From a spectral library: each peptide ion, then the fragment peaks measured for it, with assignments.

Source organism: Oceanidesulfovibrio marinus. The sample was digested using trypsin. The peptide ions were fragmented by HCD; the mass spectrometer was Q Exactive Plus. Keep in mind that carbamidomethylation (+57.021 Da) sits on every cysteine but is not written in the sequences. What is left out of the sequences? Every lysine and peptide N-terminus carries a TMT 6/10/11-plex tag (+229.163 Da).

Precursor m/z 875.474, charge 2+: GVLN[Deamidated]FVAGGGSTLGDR
```text
110.07	78
112.09	22 <Imm-R-NH3>
136.08	49
142.09	55
158.09	36 <y1-NH3>
170.08	26
175.12	477 <y1>
176.16	23
195.09	29
213.12	44
220.27	72
230.17	230 <cleaved tag>
241.12	388
248.18	73
287.19	103 <b1>
301.21	26
312.19	43
330.14	33 <y3-NH3>
340.19	253
358.26	110 <a2>
376.27	115
386.26	252 <b2>
443.22	25 <y4-NH3>
446.24	23
453.27	23
471.35	47 <a3>
488.26	46
499.34	216 <b3>
517.27	35
517.35	80
561.27	136
614.37	999 <b4>
620.78	56
649.30	38
660.39	25
661.33	25
674.33	30 <y14-NH3²⁺>
689.33	275
705.84	53
761.44	68 <b5>
812.43	33
819.39	46 <y9>
831.42	27
832.80	31
847.41	181
853.46	34
854.12	34
854.45	54
860.51	54 <b6>
866.47	76 <parent-H2O²⁺>
890.43	58 <y10>
931.55	33 <b7>
989.49	68
1102.49	34
1103.50	62
1136.57	552 <y12>
1240.56	43
1251.59	115 <y13>
1296.58	45
1297.58	131
1364.67	42 <y14>
1410.66	54
1575.82	50 <b15>
1592.81	53
```
Est. probability: 99%

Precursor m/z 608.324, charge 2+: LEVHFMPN
```text
102.06	13 <Imm-E>
104.05	24 <Imm-M>
110.07	327 <Imm-H>
116.07	13
120.08	363 <Imm-F>
133.06	61 <y1>
136.08	21
175.12	26
197.13	11
201.11	15 <MP-CO internal>
213.09	116 <y2-NH3>
220.21	12
229.10	18 <MP internal>
230.11	999 <y2>
230.17	71 <cleaved tag>
248.18	259
249.12	12
272.09	13
285.13	11 <HF internal>
303.18	37
340.72	139
343.25	22 <b1>
354.21	25
354.72	825 <b4²⁺>
361.15	87 <y3>
376.27	102
401.13	24
414.25	57
417.22	13
428.25	286 <b5²⁺>
433.30	55
444.30	15 <a2>
458.28	11
472.30	114 <b2>
475.34	20
479.77	15
493.77	29 <b6²⁺>
500.20	22
531.27	13
531.60	17
532.36	85
543.37	26 <a3>
571.23	17
571.36	269 <b3>
599.87	11
605.39	11
643.40	14
661.41	38
663.29	22
680.43	39 <a4>
707.42	13
708.42	302 <b4>
728.37	11
741.86	12
742.36	18
746.89	11
747.39	14
777.33	21
810.89	14
827.50	47 <a5>
854.49	11
855.49	201 <b5>
958.54	26 <a6>
986.53	102 <b6>
```
Est. probability: 99%